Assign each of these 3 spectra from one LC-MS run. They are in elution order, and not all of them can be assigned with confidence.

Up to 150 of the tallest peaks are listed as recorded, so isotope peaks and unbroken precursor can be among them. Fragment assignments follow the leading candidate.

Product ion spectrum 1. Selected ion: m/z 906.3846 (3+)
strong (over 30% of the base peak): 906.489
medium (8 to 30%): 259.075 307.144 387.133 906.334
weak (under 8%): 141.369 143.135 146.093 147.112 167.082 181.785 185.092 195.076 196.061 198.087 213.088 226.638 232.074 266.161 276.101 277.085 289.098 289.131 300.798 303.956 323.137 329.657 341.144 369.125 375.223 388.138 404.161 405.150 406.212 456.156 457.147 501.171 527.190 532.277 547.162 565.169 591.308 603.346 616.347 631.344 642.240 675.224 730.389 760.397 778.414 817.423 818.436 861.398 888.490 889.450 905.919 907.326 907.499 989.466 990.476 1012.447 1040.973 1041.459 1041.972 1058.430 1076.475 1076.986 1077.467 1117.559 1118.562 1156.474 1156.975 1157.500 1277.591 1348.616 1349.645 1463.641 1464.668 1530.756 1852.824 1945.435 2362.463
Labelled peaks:
  147.112 y1 +K
  307.144 y2 +C(+57.02)
  406.212 y3 +V
  616.347 y5 +PL
  730.389 y7 +GG
  817.423 y8 +S
  989.466 y10 +GD
  1117.559 y11 +K
  1277.591 y12 +C(+57.02)
  1348.616 y13 +A
  1463.641 y14 +D
  1012.447 y20^2
  1040.973 y21^2 +G
  1076.475 y22^2 +A
  1156.474 y23^2 +C(+57.02)
  277.085 b2 +EM(+15.99)
  405.150 b3 +Q
  565.169 b4 +C(+57.02)
  289.131 y2-H2O
  213.088 b2-CH4SO
  259.075 b2-H2O
  341.144 b3-CH4SO
  387.133 b3-H2O
  501.171 b4-CH4SO
  547.162 b4-H2O
  675.224 b6-H2O
  232.074 internal C(+57.02)A
  276.101 internal M(+15.99)Q
  289.098 internal QC(+57.02)
  388.138 b3-H2O 13C
  990.476 y10 13C
  1076.986 y22^2 13C
  1118.562 y11 13C
  1156.975 y23^2 13C
Top candidate: EM(+15.99)QC(+57.02)AGTSDGSIDAC(+57.02)KGDSGGPLVC(+57.02)K picked at isotope +1
Reliability: 99%
Modifications: oxidation on M2, carbamidomethylation on C4, carbamidomethylation on C15 and carbamidomethylation on C25; Matched intensity: 32%; From protein: Complement factor I (Cfi, Q9WUW3); Taxon: Rattus norvegicus

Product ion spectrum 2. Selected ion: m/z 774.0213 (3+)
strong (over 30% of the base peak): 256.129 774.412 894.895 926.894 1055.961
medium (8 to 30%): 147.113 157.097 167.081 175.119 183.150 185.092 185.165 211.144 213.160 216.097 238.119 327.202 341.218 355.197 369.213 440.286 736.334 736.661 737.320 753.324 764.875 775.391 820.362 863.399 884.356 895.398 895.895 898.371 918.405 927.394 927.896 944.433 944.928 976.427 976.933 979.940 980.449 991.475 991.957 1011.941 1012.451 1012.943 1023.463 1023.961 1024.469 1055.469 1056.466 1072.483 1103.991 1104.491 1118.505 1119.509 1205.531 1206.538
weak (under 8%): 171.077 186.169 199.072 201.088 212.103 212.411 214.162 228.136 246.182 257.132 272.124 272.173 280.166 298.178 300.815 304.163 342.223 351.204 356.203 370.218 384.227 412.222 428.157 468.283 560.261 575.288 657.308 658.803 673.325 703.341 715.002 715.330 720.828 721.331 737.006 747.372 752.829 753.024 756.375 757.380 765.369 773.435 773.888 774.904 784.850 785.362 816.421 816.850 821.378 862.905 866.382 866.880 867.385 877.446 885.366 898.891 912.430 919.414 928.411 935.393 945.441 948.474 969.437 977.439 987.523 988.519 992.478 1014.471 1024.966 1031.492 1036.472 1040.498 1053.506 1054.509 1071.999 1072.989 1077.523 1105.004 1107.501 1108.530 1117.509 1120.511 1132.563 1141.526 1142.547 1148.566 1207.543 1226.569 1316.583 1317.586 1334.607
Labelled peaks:
  175.119 y1 +R
  304.163 y2 +E
  737.320 y6
  752.829 y13^2
  816.850 y14^2 +Q
  898.371 y15^2 +Y
  926.894 y16^2 +G
  976.427 y17^2 +V
  1011.941 y18^2 +A
  1055.469 y19^2 +S
  1103.991 y20^2 +P
  211.144 b2 +IP
  298.178 b3 +S
  369.213 b4 +A
  468.283 b5 +V
  816.421 b8 +GYQ
  673.325 y6-CH4SO
  784.850 y14-CH4SO^2
  866.382 y15-CH4SO^2
  979.940 y18-CH4SO^2
  1023.463 y19-CH4SO^2
  280.166 b3-H2O
  351.204 b4-H2O
  183.150 a2
  341.218 a4
  440.286 a5
  228.136 internal AVG
  238.119 internal PSA-H2O
  256.129 internal PSA
  355.197 internal PSAV
  412.222 internal PSAVG
  575.288 internal PSAVGY
  257.132 internal PSA 13C
  356.203 internal PSAV 13C
  370.218 b4 13C
  753.324 y13^2 13C
  866.880 y15-CH4SO^2 13C
  867.385 y15-CH4SO^2 13C2
  927.394 y16^2 13C
  927.896 y16^2 13C2
  976.933 y17^2 13C
  977.439 y17^2 13C2
  980.449 y18-CH4SO^2 13C
  1012.451 y18^2 13C
  1023.961 y19-CH4SO^2 13C
  1024.469 y19-CH4SO^2 13C2
  1024.966 y19-CH4SO^2 13C3
  1104.491 y20^2 13C
Top candidate: IPSAVGYQPTLATDMGTM(+15.99)QER and a potassium ion in place of a proton (+37.956 Da), position not fixed by the fragments
Reliability: 80%
Runners-up: IPSAVGYQPTLATDM(+15.99)GTMQER and a potassium ion in place of a proton (+37.956 Da), position not fixed by the fragments, 10%

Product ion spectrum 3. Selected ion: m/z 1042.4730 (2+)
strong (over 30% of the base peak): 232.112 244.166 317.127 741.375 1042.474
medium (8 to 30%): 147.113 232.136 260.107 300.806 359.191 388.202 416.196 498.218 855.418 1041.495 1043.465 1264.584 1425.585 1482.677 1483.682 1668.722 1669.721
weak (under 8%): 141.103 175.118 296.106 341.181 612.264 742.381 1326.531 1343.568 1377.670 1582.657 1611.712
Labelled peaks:
  147.113 y1 +K
  244.166 y2 +P
  359.191 y3 +D
  741.375 y7
  855.418 y8 +N
  1482.677 y14
  1611.712 y15 +E
  1668.722 y16 +G
  260.107 b2 +C(+57.02)V
  317.127 b3 +G
  416.196 b4 +V
  1343.568 b13
  341.181 y3-H2O
  1326.531 b13-NH3
  232.112 a2
  388.202 a4
  1042.474 precursor^2
  498.218 internal PDGID
  742.381 y7 13C
  1483.682 y14 13C
  1669.721 y16 13C
Top candidate: C(+57.02)VGVGESD(-18.01)GSIWNPDGIDPK
Reliability: 45%
Runners-up: C(+57.02)VGVGES(-18.01)DGSIWNPDGIDPK, 20%; C(+57.02)VGVGESDGS(-18.01)IWNPDGIDPK, 20%
From protein: Glutamate dehydrogenase 1, mitochondrial (Glud1, P10860); Taxon: Rattus norvegicus

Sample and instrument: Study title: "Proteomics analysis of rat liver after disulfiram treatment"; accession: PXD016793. organism=Rattus norvegicus. The sample: strain: Sprague-Dawley; material: liver; treatment: disulfiram; dose: 100 mg/kg body weight; medium: standard diet; time: 12 weeks. The proteins underwent trypsin digestion. Instrument and fragmentation method: Q Exactive, HCD.